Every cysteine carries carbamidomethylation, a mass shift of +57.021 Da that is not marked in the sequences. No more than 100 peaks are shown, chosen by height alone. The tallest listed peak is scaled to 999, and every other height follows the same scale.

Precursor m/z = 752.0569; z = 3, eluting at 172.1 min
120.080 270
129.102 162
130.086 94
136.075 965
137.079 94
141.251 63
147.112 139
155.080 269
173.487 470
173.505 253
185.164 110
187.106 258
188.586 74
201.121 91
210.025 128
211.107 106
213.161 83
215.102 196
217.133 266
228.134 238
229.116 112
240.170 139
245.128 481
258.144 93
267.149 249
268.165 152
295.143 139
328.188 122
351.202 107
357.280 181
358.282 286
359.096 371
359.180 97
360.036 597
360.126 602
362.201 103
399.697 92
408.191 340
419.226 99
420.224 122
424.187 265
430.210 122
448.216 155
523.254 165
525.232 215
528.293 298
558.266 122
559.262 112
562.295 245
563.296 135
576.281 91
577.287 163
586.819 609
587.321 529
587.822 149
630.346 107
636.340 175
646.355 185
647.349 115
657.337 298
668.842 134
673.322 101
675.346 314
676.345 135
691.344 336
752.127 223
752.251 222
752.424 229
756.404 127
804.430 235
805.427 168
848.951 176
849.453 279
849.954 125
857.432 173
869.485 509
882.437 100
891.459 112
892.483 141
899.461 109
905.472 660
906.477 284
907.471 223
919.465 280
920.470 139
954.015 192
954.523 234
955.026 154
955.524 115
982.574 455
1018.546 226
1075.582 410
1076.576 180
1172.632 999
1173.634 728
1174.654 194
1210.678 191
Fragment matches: y1 (147.112) | y4 (562.295) | y5 (691.344) | y6 (804.430) | y7 (905.472) | y8 (1018.546) | y9 (1075.582) | y10 (1172.632) | y10^2 (586.819) | y18^3 (676.345) | b2 (228.134) | b6 (576.281) | b7 (675.346) | b9 (919.465) | y1-H2O (129.102) | y1-NH3 (130.086) | y2-NH3 (258.144) | y5-H2O (673.322) | b2-NH3 (211.107) | b6-H2O (558.266) | b6-NH3 (559.262) | b7-H2O (657.337) | a7 (647.349) | PGI internal (268.165) | PFY internal (408.191) | F immonium (120.080) | Y immonium (136.075) | Y immonium iso1 (137.079) | y4 iso1 (563.296) | y10^2 iso1 (587.321) | y10^2 iso2 (587.822) | y6 iso1 (805.427) | y7 iso1 (906.477) | b9 iso1 (920.470) | y9 iso1 (1076.576) | y10 iso1 (1173.634)
Ranking:
1. VQSFGGVPFYPGITLETWQK - 99%
Molecular formula: C108H156N24O29 | Monoisotopic mass: 2253.1470 Da | Cleavages seen: 12 of 19 | Source protein: Macrophage-expressed gene 1 protein (Mpeg1, A1L314) | Taxon: Mus musculus | Observed mass: 2253.149 Da | Order not fixed by the main ion series: V1-Q2, S3-G6, P8-F9, T17-Q19

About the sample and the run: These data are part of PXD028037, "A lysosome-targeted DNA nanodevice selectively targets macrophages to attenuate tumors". Sample source (organism): Mus musculus. The protease used was trypsin. The instrument in this experiment was Orbitrap Fusion Lumos; ions were fragmented by HCD.